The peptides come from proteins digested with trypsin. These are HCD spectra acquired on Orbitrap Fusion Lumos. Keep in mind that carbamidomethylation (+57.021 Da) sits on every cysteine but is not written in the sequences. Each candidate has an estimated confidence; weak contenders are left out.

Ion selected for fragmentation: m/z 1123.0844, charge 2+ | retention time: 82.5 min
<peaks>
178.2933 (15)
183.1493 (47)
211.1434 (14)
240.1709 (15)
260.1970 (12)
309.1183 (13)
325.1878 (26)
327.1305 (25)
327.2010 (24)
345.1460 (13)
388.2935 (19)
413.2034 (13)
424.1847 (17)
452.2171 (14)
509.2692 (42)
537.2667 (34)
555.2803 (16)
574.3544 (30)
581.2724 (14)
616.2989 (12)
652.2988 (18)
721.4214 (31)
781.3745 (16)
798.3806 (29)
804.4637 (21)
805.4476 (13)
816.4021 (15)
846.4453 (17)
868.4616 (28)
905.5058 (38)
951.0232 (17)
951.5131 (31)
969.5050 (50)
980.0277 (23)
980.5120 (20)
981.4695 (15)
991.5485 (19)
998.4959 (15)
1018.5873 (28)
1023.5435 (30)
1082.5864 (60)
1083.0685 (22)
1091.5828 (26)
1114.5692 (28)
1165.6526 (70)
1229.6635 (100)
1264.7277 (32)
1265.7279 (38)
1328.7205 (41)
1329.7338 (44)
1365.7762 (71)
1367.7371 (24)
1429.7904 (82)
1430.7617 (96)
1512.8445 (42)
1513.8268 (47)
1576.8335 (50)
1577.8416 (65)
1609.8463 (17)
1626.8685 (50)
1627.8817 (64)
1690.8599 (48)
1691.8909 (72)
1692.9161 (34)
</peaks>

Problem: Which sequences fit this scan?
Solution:
- EASGPINFTVFLTM(+15.99)FGEKLK: 99%

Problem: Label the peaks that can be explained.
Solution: y2+ = 260.1970, PIN internal = 325.1878, b4-H2O+ = 327.1305, b4+ = 345.1460, y3+ = 388.2935, b5-H2O+ = 424.1847, b6-H2O+ = 537.2667, b6+ = 555.2803, y5+ = 574.3544, b7-NH3+ = 652.2988, y6+ = 721.4214, b8-H2O+ = 798.3806, y7-CH4SO+ = 804.4637, b8+ = 816.4021, y7+ = 868.4616, y8-CH4SO+ = 905.5058, y16++ = 951.0232, y8-H2O+ = 951.5131, y8+ = 969.5050, b10-H2O+ = 998.4959, y9+ = 1082.5864, precursor-NH3++ = 1114.5692, y10+ = 1229.6635, y11-CH4SO+ = 1264.7277, y11-CH4SO+ 13C = 1265.7279, y11+ = 1328.7205, y11+ 13C = 1329.7338, y12-CH4SO+ = 1365.7762, y12+ = 1429.7904, y13-CH4SO+ = 1512.8445, y13+ = 1576.8335, y13+ 13C = 1577.8416, y14+ = 1690.8599

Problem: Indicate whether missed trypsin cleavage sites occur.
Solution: 1 left uncut: after K18.